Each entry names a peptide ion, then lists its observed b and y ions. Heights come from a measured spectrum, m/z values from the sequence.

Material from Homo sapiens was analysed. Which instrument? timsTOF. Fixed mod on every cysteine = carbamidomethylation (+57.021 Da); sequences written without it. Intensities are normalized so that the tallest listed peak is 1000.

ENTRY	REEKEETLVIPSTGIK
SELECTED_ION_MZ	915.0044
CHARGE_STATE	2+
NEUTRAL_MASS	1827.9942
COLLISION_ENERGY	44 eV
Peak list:
(543.289 588) = b4+
(602.351 247) = y6+
(672.331 518) = b5+
(715.435 659) = y7+
(801.374 529) = b6+
(1015.505 482) = b8+
(1227.658 1000) = b10+
(1414.815 871) = y13+

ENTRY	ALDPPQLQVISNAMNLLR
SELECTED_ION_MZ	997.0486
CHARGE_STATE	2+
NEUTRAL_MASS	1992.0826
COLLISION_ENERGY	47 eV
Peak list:
(288.203 674) = y2+
(300.155 535) = b3+
(397.208 314) = b4+
(515.330 640) = y4+
(622.320 640) = b6+
(646.370 163) = y5+
(717.408 500) = y6+
(735.404 1000) = b7+
(831.451 523) = y7+
(863.462 209) = b8+
(918.483 791) = y8+
(962.531 628) = b9+
(1031.567 395) = y9+
(1130.635 721) = y10+
(1258.694 604) = y11+
(1347.727 267) = b13+
(1371.778 954) = y12+

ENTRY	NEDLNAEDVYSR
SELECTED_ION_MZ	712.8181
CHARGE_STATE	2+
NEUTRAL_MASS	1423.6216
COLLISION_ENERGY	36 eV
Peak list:
(244.093 264) = b2+
(359.120 417) = b3+
(425.214 556) = y3+
(472.204 175) = b4+
(524.283 224) = y4+
(586.247 180) = b5+
(639.310 172) = y5+
(657.284 354) = b6+
(768.352 1000) = y6+
(786.326 65) = b7+
(839.389 384) = y7+
(953.432 723) = y8+
(1066.516 272) = y9+
(1181.543 262) = y10+

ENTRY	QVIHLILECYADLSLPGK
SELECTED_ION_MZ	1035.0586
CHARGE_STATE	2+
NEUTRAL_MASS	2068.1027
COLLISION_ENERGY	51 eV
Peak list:
(228.134 561) = b2+
(301.187 1000) = y3+
(341.218 333) = b3+
(414.271 424) = y4+
(478.277 485) = b4+
(501.303 333) = y5+
(591.361 689) = b5+
(614.387 424) = y6+
(704.445 409) = b6+
(800.451 417) = y8+
(817.529 659) = b7+
(1252.588 386) = y11+
(1365.672 151) = y12+
(1455.730 182) = b12+

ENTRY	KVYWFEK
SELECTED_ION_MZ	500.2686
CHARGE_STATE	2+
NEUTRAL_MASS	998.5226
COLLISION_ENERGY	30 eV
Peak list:
(276.155 827) = y2+
(423.224 704) = y3+
(577.313 580) = b4+
(609.303 605) = y4+
(724.382 543) = b5+
(772.366 729) = y5+
(871.435 1000) = y6+

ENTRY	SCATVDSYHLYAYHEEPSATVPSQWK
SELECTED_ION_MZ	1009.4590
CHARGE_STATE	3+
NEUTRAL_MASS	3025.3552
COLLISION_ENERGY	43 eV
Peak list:
(420.155 472) = b4+
(634.250 450) = b6+
(645.336 747) = y5+
(748.362 791) = y13++
(899.380 483) = b15++
(963.902 319) = b16++
(1021.404 615) = b9+
(1100.573 1000) = y10+
(1254.577 593) = y21++
(1304.111 835) = y22++
(1390.154 99) = y24++

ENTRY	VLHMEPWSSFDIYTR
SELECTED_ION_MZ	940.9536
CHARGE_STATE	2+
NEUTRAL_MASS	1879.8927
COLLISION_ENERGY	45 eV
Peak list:
(350.219 917) = b3+
(439.230 1000) = y3+
(481.259 529) = b4+
(552.314 446) = y4+
(610.302 438) = b5+
(988.473 653) = y8+
(1174.553 281) = y9+
(1271.605 372) = y10+
(1400.648 388) = y11+

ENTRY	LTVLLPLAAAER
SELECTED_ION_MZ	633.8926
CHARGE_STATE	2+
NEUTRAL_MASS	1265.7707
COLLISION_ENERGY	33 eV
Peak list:
(314.207 575) = b3+
(427.292 496) = b4+
(517.273 381) = y5+
(727.410 1000) = y7+
(840.494 487) = y8+
(953.578 504) = y9+
(1052.646 504) = y10+

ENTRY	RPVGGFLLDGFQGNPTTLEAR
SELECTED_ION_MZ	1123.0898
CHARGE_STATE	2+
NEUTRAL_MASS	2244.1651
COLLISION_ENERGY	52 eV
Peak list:
(246.156 832) = y2+
(589.330 1000) = y5+
(787.431 687) = y7+
(955.536 614) = b9+
(1290.644 253) = y12+

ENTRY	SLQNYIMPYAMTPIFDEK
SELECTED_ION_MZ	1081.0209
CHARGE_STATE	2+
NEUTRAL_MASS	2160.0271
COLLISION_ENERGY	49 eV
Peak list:
(329.182 587) = b3+
(391.182 642) = y3+
(443.225 963) = b4+
(606.288 1000) = b5+
(719.372 83) = b6+
(748.388 734) = y6+
(850.413 395) = b7+
(980.476 229) = y8+
(1311.629 486) = y11+
(1312.606 395) = b11+
(1442.669 339) = y12+